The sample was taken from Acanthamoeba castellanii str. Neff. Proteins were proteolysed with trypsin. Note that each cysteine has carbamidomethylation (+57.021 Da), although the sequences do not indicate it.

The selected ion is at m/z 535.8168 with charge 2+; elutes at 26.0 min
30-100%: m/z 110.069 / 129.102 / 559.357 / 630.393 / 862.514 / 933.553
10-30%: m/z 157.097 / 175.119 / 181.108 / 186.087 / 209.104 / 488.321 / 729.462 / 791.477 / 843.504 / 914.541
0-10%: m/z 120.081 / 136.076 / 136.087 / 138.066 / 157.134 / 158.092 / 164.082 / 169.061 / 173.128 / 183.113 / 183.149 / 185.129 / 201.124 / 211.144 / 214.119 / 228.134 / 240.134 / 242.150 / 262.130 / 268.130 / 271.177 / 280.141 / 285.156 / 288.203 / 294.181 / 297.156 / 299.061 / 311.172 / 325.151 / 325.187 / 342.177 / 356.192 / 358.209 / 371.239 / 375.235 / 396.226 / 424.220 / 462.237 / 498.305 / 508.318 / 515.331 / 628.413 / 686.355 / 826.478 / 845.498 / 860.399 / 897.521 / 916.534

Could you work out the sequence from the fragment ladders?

The precursor ion at m/z 535.8168 carries charge 2+, so its neutral mass is 1069.619 Da.

y ions, from the C-terminus, starting at water plus a proton (19.018):
y1 175.119: +156.101 = R
y2 288.203: +113.084 = L/I
y3 375.235: +87.032 = S
y4 488.321: +113.086 = L/I
y5 559.357: +71.036 = A
y6 630.393: +71.036 = A
y7 729.462: +99.069 = V
y8 843.504: +114.042 = N
y9 914.541: +71.037 = A
Step from the last y ion to MH+: 156.09 = a gap (could be R, or G + V, in either order)

b series, read from the N-terminus, starting from a proton (1.007):
b(n) 157.097: +156.090 = a gap (could be R, or G + V, in either order)
b(n) 228.134: +71.037 = A
b(n) 342.177: +114.043 = N

What the steps support is [gap 156.090]ANVAALSLR; they leave the rest open. L is written for L/I.

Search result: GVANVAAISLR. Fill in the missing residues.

- GV: calculated 156.090, observed 156.090
The whole peptide comes to 1069.624 Da, against 1069.619 measured.

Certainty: confident
Marked peaks:
y6: 630.393
y5: 559.357
a2: 129.102
y7: 729.462
y1: 175.119
y8: 843.504
y9: 914.541
b2: 157.097
int. AN: 186.087
y4: 488.321
int. AI-CO: 157.134
b3: 228.134
y3: 375.235
int. VAN: 285.156
y3-NH3: 358.209
b4-NH3: 325.151
y2-NH3: 271.177
int. IS-CO: 173.128
y1-NH3: 158.092
int. IS: 201.124
y9-NH3: 897.521
b4: 342.177
int. IS-H2O: 183.113
y2: 288.203
int. NV: 214.119
y8-NH3: 826.478
b5-NH3: 424.220
int. AI: 185.129
int. ANVA: 356.192
y10-H2O++: 498.305
int. VAA: 242.150